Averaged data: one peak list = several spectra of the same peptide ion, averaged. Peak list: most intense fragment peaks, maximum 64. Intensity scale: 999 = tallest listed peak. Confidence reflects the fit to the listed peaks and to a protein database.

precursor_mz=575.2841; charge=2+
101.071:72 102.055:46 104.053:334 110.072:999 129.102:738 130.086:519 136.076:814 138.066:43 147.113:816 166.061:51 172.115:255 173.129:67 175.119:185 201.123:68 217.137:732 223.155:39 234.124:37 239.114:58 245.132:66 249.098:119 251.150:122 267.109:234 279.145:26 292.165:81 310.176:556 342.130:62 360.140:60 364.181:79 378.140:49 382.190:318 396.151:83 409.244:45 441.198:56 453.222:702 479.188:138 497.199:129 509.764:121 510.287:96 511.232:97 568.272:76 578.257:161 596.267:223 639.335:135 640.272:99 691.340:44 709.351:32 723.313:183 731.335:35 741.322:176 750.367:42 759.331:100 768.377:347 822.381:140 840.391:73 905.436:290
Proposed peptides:
#1 MLHEETVYK (99%)
Modified residues: none; Protein: Acid stress chaperone HdeB (hdeB, P0AET2); Protein's organism: Escherichia coli; Residues the ladder does not order: none
Fragment matches: Imm-E 102.055 | Imm-M 104.053 | Imm-H 110.072 | y1-H2O+ 129.102 | y1-NH3+ 130.086 | Imm-Y 136.076 | y1+ 147.113 | int(TV-CO) 173.129 | int(TV) 201.123 | a2+ 217.137 | int(LH-CO) 223.155 | int(HE-CO) 239.114 | b2+ 245.132 | int(HE-H2O) 249.098 | int(LH) 251.150 | int(HE) 267.109 | y2-H2O+ 292.165 | y2+ 310.176 | int(EET-H2O) 342.130 | int(EET) 360.140 | b3-H2O+ 364.181 | int(HEE-H2O) 378.140 | b3+ 382.190 | int(HEE) 396.151 | y3+ 409.244 | y7++ 453.222 | int(HEET) 497.199 | y8++ 509.764 | y4+ 510.287 | b4+ 511.232 | y5+ 639.335 | b5+ 640.272 | b6-H2O+ 723.313 | b6+ 741.322 | y6-H2O+ 750.367 | y6+ 768.377 | b7-H2O+ 822.381 | b7+ 840.391 | y7+ 905.436

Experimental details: Sample organism: Escherichia coli. Fragmentation by HCD.